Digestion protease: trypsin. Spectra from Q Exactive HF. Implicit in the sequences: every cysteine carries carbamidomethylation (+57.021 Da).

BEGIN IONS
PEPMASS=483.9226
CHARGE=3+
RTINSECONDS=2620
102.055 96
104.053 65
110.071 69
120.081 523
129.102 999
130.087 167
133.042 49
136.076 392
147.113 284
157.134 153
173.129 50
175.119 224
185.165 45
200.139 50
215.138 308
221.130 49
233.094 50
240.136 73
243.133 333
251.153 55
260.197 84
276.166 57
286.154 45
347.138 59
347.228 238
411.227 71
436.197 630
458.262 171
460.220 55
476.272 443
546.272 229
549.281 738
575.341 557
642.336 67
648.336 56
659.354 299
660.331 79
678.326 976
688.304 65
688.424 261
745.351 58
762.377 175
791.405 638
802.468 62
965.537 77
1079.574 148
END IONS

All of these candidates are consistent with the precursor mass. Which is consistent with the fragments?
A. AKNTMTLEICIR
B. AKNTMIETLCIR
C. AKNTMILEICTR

C

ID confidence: 99%
Labelled peaks: 102.055 = immonium E | 104.053 = immonium M | 133.042 = immonium C(cam) | 175.119 = y1 | 200.139 = b2 | 276.166 = y2 | 347.138 = int(NTM) | 436.197 = y3 | 460.220 = int(NTMI) | 546.272 = b5 | 549.281 = y4 | 642.336 = b6-17 | 659.354 = b6 | 678.326 = y5 | 791.405 = y6